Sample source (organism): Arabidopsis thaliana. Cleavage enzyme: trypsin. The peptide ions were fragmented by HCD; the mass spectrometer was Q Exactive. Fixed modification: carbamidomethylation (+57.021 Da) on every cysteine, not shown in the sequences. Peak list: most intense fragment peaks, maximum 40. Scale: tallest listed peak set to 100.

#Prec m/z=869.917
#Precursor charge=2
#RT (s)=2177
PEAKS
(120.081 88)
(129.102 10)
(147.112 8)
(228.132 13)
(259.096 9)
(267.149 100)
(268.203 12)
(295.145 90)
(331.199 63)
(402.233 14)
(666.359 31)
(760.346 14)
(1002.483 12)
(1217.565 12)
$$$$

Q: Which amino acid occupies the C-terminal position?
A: That is lysine (K).

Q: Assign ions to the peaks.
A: 120.081 imm(F); 129.102 y1-18; 147.112 y1; 228.132 int VQ; 267.149 a2; 295.145 b2; 331.199 y3; 402.233 y4; 760.346 y7; 1002.483 y9; 1217.565 y11

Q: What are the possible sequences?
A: FFVQTNLEENDAPSK (0.99)

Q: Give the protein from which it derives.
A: Probable pectin methylesterase CGR2 (CGR2, Q9M2Y6), residues 223 to 237.

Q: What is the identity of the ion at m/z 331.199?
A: The signal at m/z 331.199 corresponds to y3, namely the last 3 residues (PSK), charge 1+.

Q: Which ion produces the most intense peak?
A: The annotation at m/z 267.149 is a2, which stands for the first 2 residues (FF), charge 1+, minus CO.

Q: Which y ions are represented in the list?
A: y1, y3, y4, y7, y9 and y11.